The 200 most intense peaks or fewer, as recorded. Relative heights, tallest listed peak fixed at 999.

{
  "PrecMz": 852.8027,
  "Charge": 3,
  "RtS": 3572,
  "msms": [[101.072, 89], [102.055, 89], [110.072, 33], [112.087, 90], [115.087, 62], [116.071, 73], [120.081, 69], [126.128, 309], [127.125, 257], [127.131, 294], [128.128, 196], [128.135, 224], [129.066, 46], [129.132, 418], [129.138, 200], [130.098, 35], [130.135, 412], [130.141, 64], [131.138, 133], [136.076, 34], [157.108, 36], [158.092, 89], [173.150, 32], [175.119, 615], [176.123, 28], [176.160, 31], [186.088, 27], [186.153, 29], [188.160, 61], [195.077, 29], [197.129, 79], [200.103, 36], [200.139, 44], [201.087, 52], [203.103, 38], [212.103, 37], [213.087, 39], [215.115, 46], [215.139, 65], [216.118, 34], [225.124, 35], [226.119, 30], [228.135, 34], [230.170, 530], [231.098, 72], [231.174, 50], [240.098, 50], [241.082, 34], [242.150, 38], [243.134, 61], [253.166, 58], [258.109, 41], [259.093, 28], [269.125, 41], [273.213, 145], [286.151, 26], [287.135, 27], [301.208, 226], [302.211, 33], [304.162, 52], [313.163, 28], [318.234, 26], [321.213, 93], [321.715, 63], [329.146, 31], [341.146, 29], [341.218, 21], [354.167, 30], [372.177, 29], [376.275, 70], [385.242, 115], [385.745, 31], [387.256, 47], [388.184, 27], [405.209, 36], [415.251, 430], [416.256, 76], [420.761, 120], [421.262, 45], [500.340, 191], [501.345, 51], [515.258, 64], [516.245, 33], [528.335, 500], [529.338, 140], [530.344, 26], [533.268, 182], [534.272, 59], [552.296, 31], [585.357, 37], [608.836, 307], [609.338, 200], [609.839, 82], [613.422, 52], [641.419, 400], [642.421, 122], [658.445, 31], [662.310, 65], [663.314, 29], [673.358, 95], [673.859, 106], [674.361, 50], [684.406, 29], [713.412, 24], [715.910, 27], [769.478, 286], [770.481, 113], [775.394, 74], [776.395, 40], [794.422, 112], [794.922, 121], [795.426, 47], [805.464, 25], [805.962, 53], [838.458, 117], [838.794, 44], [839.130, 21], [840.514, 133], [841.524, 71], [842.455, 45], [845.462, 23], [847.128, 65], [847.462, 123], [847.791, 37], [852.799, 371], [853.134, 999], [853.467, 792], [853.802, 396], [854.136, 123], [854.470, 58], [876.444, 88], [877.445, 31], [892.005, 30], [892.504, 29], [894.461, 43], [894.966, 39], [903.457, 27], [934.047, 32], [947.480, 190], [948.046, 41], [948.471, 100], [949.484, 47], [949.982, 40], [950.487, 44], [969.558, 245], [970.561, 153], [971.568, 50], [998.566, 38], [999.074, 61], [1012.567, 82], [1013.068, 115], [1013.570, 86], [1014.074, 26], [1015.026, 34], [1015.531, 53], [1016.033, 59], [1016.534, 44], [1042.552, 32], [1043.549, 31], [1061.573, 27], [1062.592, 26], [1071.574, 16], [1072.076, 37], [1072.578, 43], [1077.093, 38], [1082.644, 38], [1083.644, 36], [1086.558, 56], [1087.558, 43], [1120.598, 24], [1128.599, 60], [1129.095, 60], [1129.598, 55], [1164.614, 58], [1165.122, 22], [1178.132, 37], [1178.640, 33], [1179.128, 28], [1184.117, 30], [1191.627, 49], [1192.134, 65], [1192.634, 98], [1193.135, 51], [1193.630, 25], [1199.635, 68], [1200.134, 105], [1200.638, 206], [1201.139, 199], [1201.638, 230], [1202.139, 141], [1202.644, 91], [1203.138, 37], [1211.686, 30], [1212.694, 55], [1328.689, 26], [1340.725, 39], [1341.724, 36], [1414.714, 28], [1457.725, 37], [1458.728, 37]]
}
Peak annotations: 175.12 -> y1 | 304.16 -> y2 | 405.21 -> y3 | 533.27 -> y4 | 662.31 -> y5 | 775.39 -> y6 | 876.44 -> y7 | 947.48 -> y8 | 552.30 -> y9++ | 608.84 -> y10++ | 673.36 -> y11++ | 794.42 -> y13++ | 894.46 -> y15++ | 1015.03 -> y17++ | 1071.57 -> y18++ | 1128.60 -> y19++ | 301.21 -> b1 | 415.25 -> b2 | 528.34 -> b3 | 641.42 -> b4 | 769.48 -> b5 | 840.51 -> b6 | 969.56 -> b7 | 1082.64 -> b8 | 1211.69 -> b9 | 1340.73 -> b10 | 805.46 -> b12++ | 948.05 -> b15++ | 1012.57 -> b16++ | 157.11 -> y1-H2O | 158.09 -> y1-NH3 | 286.15 -> y2-H2O | 287.14 -> y2-NH3 | 388.18 -> y3-NH3 | 515.26 -> y4-H2O | 516.25 -> y4-NH3 | 1086.56 -> y9-NH3 | 1199.64 -> y10-NH3 | 1328.69 -> y11-NH3 | 1457.73 -> y12-NH3 | 273.21 -> a1 | 387.26 -> a2 | 500.34 -> a3 | 613.42 -> a4 | 847.13 -> prec-NH3+++ | 852.80 -> prec+++ | 197.13 -> int. TL-H2O | 200.10 -> int. QA | 200.14 -> int. NL-CO | 201.09 -> int. AE | 203.10 -> int. TE-CO | 213.09 -> int. TE-H2O | 215.14 -> int. TL | 225.12 -> int. EI-H2O | 228.14 -> int. NL | 231.10 -> int. TE | 240.10 -> int. EQ-H2O | 241.08 -> int. EE-H2O | 242.15 -> int. LQ | 243.13 -> int. EI | 258.11 -> int. EQ | 259.09 -> int. EE | 329.15 -> int. QAE | 341.22 -> int. NLL | 354.17 -> int. EIE-H2O | 372.18 -> int. EIE | 101.07 -> imm. Q | 102.06 -> imm. E | 112.09 -> imm. R-NH3 | 230.17 -> intact tag | 126.13 -> reporter | 127.13 -> reporter | 127.13 -> reporter | 128.13 -> reporter | 128.14 -> reporter | 129.13 -> reporter | 129.14 -> reporter | 130.14 -> reporter | 130.14 -> reporter | 131.14 -> reporter | 176.12 -> y1 iso1 | 231.17 -> intact tag iso1 | 302.21 -> b1 iso1 | 416.26 -> b2 iso1 | 501.35 -> a3 iso1 | 529.34 -> b3 iso1 | 530.34 -> b3 iso2 | 534.27 -> y4 iso1 | 609.34 -> y10++ iso1 | 609.84 -> y10++ iso2 | 642.42 -> b4 iso1 | 663.31 -> y5 iso1 | 673.86 -> y11++ iso1 | 674.36 -> y11++ iso2 | 770.48 -> b5 iso1 | 776.40 -> y6 iso1 | 794.92 -> y13++ iso1 | 795.43 -> y13++ iso2 | 841.52 -> b6 iso1 | 847.46 -> prec-NH3+++ iso1 | 847.79 -> prec-NH3+++ iso2 | 853.13 -> prec+++ iso1 | 853.47 -> prec+++ iso2 | 853.80 -> prec+++ iso3 | 877.45 -> y7 iso1 | 894.97 -> y15++ iso1 | 970.56 -> b7 iso1 | 971.57 -> b7 iso2 | 1013.07 -> b16++ iso1 | 1013.57 -> b16++ iso2 | 1014.07 -> b16++ iso3 | 1015.53 -> y17++ iso1 | 1016.03 -> y17++ iso2 | 1016.53 -> y17++ iso3 | 1072.08 -> y18++ iso1 | 1072.58 -> y18++ iso2 | 1083.64 -> b8 iso1 | 1087.56 -> y9-NH3 iso1 | 1129.10 -> y19++ iso1 | 1129.60 -> y19++ iso2 | 1341.72 -> b10 iso1 | 1458.73 -> y12-NH3 iso1
Peptide candidates:
1. [TMT6plex]-ANLLQAEIEELRATLEQTER: 99%
Mods: a TMT 6/10/11-plex tag on the N-terminus | Molecular formula: C106[13C]4H187N30[15N]O38 | Monoisotopic mass: 2555.3758 Da | Explained intensity: 78% | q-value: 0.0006 | Order not shown by the fragments: none

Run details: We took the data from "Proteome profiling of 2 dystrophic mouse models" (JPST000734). Sample species: Mus musculus. Sample conditions: strain: C57BL/6 background; material: tibialis anterior muscle; health: mixed: healthy and Duchenne muscular dystrophy models; time: 16 weeks of age; multiplexed genotypes: wild type, mdx, mdx52 (3 mice each); fraction: IEF fraction 46. Peptides were produced with trypsin as the protease. Fragmentation: HCD; instrument: Q Exactive.